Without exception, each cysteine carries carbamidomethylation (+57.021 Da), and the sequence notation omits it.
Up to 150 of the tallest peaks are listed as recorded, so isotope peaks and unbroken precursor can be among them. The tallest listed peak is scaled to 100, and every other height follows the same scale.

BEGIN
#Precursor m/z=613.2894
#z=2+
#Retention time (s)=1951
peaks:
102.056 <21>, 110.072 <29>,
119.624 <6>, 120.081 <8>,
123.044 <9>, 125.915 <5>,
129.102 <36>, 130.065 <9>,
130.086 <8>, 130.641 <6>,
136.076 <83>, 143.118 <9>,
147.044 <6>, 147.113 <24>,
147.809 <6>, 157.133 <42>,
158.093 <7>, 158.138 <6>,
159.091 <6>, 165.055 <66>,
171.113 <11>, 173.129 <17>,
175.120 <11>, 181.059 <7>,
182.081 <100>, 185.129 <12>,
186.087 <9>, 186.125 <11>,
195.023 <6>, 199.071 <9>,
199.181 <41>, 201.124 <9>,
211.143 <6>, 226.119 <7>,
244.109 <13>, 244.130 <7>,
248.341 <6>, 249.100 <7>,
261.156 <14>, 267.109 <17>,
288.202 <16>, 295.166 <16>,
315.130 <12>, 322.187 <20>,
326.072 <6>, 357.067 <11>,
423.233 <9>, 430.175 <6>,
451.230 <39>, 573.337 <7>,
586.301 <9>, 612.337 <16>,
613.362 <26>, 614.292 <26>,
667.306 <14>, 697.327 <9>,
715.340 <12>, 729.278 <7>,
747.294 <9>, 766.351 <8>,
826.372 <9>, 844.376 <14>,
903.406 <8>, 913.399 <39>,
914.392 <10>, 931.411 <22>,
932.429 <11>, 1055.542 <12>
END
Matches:
1. AIHEYTESLY, 0.99
Calculated mass: 1224.5663 Da | Precursor error: -1.6 ppm | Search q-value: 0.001 | Termini: one end was not made by the enzyme | Stretches of unproven order: A1-I2, Y5-T6
Fragment annotation: 102.056 is immonium E, 110.072 is immonium H, 136.076 is immonium Y, 157.133 is a2, 158.138 is a2 iso1, 173.129 is SL-CO internal, 182.081 is y1, 185.129 is b2, 201.124 is SL internal, 249.100 is HE-H2O internal, 267.109 is HE internal, 295.166 is y2, 322.187 is b3, 423.233 is a4, 430.175 is HEY internal, 451.230 is b4, 697.327 is b6-H2O, 715.340 is b6, 826.372 is b7-H2O, 844.376 is b7, 913.399 is b8-H2O, 931.411 is b8

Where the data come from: Enzyme: trypsin. The instrument in this experiment was Q Exactive HF; ions were fragmented by HCD.